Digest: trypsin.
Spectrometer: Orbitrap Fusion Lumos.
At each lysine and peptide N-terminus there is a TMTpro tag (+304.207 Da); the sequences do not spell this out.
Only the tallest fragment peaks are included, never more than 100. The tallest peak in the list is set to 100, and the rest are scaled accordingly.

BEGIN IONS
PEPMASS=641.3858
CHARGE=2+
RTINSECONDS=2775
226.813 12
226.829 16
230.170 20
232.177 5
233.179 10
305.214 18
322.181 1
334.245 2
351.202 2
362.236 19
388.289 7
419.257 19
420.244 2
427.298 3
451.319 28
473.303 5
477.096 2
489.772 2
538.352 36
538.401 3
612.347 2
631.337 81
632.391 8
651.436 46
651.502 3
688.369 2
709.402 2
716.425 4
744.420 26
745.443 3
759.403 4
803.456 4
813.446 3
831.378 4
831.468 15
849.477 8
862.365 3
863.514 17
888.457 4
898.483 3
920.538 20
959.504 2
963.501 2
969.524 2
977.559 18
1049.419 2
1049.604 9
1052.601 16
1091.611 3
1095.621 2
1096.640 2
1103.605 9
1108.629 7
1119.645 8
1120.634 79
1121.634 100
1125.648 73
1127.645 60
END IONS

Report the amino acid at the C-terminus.
Lysine, symbol K.

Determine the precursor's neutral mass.
Multiplying (m/z − 1.00728) by 2 gives a neutral mass of 1280.757 Da.

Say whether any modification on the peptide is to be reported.
No.

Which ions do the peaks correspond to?
631.337: b4 | 651.436: y3 | 538.352: y2 | 451.319: y1 | 744.420: b5 | 920.538: y6 | 419.257: b2 | 362.236: b1 | 305.214: cleaved tag | 863.514: y5 | 716.425: a5 | 813.446: b6-H2O | 334.245: a1

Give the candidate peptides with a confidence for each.
GGPDLSK
Reliability: 0.95

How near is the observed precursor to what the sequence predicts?
Using the theoretical m/z of 641.3865, one obtains an error of -1.2 ppm.

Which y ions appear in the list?
y1, y2, y3, y5 and y6.

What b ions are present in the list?
b1, b2, b4 and b5.